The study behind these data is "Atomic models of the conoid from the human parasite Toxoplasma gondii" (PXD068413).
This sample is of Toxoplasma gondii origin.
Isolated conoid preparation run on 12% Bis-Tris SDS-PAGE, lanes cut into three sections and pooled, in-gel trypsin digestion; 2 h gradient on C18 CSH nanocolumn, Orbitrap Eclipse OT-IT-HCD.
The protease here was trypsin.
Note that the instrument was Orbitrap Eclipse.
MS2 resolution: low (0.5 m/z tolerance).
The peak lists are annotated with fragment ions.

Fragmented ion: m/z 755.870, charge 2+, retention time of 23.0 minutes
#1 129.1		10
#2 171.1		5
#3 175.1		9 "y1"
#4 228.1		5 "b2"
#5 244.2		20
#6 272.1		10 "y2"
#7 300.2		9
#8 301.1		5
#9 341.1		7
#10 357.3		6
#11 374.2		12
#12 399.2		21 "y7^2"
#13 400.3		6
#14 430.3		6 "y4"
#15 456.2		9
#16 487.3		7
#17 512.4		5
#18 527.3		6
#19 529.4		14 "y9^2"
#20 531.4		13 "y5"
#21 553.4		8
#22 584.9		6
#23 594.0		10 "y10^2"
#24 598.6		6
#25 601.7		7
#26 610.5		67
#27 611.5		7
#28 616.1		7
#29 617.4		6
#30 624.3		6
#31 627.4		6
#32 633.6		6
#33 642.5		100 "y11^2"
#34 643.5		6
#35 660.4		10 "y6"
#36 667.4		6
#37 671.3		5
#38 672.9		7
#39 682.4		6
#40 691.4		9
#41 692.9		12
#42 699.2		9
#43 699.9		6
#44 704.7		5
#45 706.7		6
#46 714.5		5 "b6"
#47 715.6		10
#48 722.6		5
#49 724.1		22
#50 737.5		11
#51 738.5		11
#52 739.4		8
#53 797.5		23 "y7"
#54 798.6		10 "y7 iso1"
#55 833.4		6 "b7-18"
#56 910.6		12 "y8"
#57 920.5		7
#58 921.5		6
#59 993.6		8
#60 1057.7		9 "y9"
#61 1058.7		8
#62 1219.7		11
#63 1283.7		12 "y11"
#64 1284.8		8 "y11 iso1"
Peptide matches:
#1 LNPEM[+15.9949]IHETSAPR [very strong]
Modified residues: oxidation on M5 | Chemical formula: C63H103N19O22S | Backbone bonds with an ion: 10 of 12